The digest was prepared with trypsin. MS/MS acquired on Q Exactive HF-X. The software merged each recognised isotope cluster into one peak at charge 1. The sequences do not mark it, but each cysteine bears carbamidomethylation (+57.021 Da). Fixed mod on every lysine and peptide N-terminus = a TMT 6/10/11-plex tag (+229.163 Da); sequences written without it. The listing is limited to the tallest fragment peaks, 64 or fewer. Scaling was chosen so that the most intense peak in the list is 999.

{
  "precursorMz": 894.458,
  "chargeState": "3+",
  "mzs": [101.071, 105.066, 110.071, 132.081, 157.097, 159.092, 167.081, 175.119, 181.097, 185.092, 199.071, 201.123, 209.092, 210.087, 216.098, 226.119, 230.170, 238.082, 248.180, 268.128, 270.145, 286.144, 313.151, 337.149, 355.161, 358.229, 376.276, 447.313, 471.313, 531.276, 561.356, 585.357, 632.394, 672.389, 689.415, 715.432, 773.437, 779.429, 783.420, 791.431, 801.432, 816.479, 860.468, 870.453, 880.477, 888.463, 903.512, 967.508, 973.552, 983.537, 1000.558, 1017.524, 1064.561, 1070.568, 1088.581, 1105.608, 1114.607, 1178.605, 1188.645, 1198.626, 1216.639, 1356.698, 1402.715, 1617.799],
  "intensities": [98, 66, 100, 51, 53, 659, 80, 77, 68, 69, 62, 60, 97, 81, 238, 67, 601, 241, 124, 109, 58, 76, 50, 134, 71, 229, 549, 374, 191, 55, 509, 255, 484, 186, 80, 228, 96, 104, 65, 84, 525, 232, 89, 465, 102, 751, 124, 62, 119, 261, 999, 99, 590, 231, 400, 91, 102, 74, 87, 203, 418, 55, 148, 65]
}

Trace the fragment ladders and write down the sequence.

Precursor neutral mass is 2680.352 Da (m/z 894.458, charge state 3+).

Here is the y series, read from the C-terminus and starting from water plus a proton (19.018):
y1 376.276: +357.258 = K(+229.16)
y2 447.313: +71.037 = A
y3 561.356: +114.043 = N
y4 632.394: +71.038 = A
y5 779.429: +147.035 = M(+15.99)
y6 880.477: +101.048 = T
y7 967.508: +87.031 = S
y8 1064.561: +97.053 = P
y9 1178.605: +114.044 = N
Spacing between the final y ion and MH+: 1502.75 = a gap of unknown composition

The b-ion series, read from the N-terminus, with a start of 1.007 (one proton):
b1 358.229: +357.222 = Q with the terminal +229.16
b2 471.313: +113.084 = L/I
b3 585.357: +114.044 = N
b4 672.389: +87.032 = S
b5 801.432: +129.043 = E
b6 888.463: +87.031 = S
b8 1088.581: +200.118 = maybe L/I + S, or T + V; order not shown
b9 1216.639: +128.058 = Q
b10 1402.715: +186.076 = W
b12 1617.799: +215.084 = maybe N + T, or Q + S; order not shown

Joining the ladders at b 1402.715 and y 1178.605: 101.05 = T

What the steps support is QLNSES[200.118 Da]QWTNPSTM[+15.9949]ANAK; they leave the rest open. L = Leu or Ile.

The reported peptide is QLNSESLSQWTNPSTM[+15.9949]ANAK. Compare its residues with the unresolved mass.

LS accounts for the 200.118 gap (calc. 200.116).
Total: 2680.353 Da calculated, 2680.352 Da from the precursor.

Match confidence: 99%
Marked peaks:
- 376.28: y1
- 447.31: y2
- 561.36: y3
- 632.39: y4
- 779.43: y5
- 880.48: y6
- 967.51: y7
- 1064.56: y8
- 1178.61: y9
- 358.23: b1
- 471.31: b2
- 585.36: b3
- 672.39: b4
- 801.43: b5
- 888.46: b6
- 1088.58: b8
- 1216.64: b9
- 1402.72: b10
- 1617.80: b12
- 715.43: y5-CH4SO
- 816.48: y6-CH4SO
- 903.51: y7-CH4SO
- 1000.56: y8-CH4SO
- 1114.61: y9-CH4SO
- 783.42: b5-H2O
- 870.45: b6-H2O
- 983.54: b7-H2O
- 1070.57: b8-H2O
- 1198.63: b9-H2O
- 773.44: a5
- 860.47: a6
- 1188.65: a9
- 157.10: internal PS-CO
- 167.08: internal PS-H2O
- 185.09: internal PS
- 201.12: internal SL
- 216.10: internal SQ
- 313.15: internal TNP
- 101.07: imm Q
- 159.09: imm W
- 230.17: tag ion